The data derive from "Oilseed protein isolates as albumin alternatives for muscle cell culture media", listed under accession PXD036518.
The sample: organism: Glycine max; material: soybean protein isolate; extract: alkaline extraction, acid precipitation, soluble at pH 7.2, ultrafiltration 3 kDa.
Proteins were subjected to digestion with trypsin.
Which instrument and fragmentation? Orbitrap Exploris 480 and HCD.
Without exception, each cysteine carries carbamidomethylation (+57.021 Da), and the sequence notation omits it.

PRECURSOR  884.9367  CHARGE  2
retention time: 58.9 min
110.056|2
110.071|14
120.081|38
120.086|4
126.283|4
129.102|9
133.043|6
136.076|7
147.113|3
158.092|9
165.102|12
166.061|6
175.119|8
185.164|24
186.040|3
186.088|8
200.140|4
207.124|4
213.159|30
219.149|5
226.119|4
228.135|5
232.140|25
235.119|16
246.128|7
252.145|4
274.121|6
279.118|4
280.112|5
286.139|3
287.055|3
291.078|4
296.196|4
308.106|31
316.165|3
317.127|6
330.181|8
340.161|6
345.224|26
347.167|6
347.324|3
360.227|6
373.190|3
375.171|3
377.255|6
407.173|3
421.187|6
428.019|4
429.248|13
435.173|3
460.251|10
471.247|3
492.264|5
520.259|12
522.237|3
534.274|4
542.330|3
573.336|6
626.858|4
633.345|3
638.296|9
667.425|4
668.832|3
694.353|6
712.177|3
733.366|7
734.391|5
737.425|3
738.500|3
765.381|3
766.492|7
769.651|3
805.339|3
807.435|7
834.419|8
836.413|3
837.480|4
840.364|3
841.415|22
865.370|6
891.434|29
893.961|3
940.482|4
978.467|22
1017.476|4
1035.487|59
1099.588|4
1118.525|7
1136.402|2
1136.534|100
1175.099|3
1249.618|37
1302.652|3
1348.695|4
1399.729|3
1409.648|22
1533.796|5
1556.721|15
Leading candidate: LVFCITGSGTCLDIGR
Probability correct: 99%
Lower-ranked matches: n/a
Chemical formula: C75H125N21O24S2
Matched intensity: 64%
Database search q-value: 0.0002
Interpreted peaks: y11 at 1136.534; y10 at 1035.487; F immonium at 120.081; y12 at 1249.618; int FC at 308.106; b2 at 213.159; y8 at 891.434; y3 at 345.224; y2 at 232.140; a2 at 185.164; y13 at 1409.648; y9 at 978.467; y14 at 1556.721; b4 at 520.259; y4 at 460.251; y1-17 at 158.092; y1 at 175.119; y7 at 834.419; y6 at 733.366; y11-18 at 1118.525; int CI-28 at 246.128; C(cam) immonium at 133.043; int FCI at 421.187; y5 at 573.336; b3 at 360.227; int CI at 274.121; b6 at 734.391; int FC-28 at 280.112; a4 at 492.264; y10-18 at 1017.476; int CIT at 375.171; b5 at 633.345; int FCIT at 522.237; int VFC at 407.173; int DIG at 286.139